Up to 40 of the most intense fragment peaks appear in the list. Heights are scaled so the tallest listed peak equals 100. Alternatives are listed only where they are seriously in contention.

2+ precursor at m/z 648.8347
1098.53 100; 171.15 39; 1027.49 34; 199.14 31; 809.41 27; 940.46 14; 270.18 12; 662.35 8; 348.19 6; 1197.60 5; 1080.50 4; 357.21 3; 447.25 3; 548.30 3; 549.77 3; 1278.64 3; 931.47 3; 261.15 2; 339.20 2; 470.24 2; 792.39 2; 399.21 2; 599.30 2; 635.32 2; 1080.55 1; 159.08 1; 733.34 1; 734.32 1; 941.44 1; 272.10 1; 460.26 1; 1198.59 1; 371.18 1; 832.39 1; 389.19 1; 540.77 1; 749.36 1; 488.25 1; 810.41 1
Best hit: VVASMFNTVSNK 99%
Modified residues: none
Elemental formula: C56H93N15O18S
Mass error: +0.4 ppm
Share of listed intensity explained: 95%
Bonds covered: 10 of 11
Source protein: UDP-glucose 6-dehydrogenase (CEY00_Acc30759, A0A2R6P9N1)
Taxon: Actinidia chinensis
Residues whose order the peaks leave open: N11-K12
Peak annotations: 1098.53 = y10 | 171.15 = a2 | 1027.49 = y9 | 199.14 = b2 | 809.41 = y7 | 940.46 = y8 | 270.18 = b3 | 662.35 = y6 | 348.19 = y3 | 1197.60 = y11 | 1080.50 = y10-H2O | 357.21 = b4 | 447.25 = y4 | 548.30 = y5 | 549.77 = y10(2+) | 931.47 = b9-H2O | 261.15 = y2 | 339.20 = b4-H2O | 470.24 = b5-H2O | 792.39 = y7-NH3 | 599.30 = y11(2+) | 635.32 = b6 | 159.08 = AS internal | 460.26 = a5 | 832.39 = b8-H2O | 389.19 = VASM internal | 540.77 = y10-H2O(2+) | 749.36 = b7 | 488.25 = b5

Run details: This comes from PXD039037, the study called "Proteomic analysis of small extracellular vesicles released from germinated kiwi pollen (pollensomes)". Taxon: Actinidia chinensis. Proteins were digested with trypsin. MS used: TripleTOF 6600.